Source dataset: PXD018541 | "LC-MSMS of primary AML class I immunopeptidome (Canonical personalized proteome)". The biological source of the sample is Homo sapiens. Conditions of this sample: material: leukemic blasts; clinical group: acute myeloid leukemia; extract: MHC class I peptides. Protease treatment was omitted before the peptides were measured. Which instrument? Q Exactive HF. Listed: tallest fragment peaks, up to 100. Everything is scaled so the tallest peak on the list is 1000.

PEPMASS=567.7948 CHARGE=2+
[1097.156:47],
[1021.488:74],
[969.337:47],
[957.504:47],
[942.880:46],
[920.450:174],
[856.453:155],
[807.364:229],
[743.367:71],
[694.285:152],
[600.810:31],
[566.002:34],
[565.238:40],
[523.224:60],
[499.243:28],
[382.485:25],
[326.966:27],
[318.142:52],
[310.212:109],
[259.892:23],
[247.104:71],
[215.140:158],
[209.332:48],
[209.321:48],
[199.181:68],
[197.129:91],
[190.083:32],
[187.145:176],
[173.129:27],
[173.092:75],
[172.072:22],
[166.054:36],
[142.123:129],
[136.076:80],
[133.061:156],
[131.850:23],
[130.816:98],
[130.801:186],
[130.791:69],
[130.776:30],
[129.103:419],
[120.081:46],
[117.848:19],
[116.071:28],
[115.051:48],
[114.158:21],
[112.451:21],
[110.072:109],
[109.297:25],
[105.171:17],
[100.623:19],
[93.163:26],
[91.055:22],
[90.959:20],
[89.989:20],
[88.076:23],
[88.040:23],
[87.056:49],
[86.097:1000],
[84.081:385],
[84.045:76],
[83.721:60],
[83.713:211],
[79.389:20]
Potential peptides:
1. ITLIERENM[Oxidation] (0.99)
Calculated mass: 1133.5751 Da; Intensity explained: 45%; Species: Homo sapiens; Observed mass: 1133.575 Da; Stretches of unproven order: R6-N8
Annotation: {"84.045": "E-H2O immonium", "86.097": "L/I immonium", "87.056": "N immonium", "166.054": "y1+", "187.145": "a2+", "197.129": "b2-H2O+", "215.140": "b2+", "310.212": "b3-H2O+", "565.238": "y4+", "694.285": "y5+", "743.367": "y6-CH4SO+", "807.364": "y6+", "856.453": "y7-CH4SO+", "920.450": "y7+", "957.504": "y8-CH4SO+", "1021.488": "y8+"}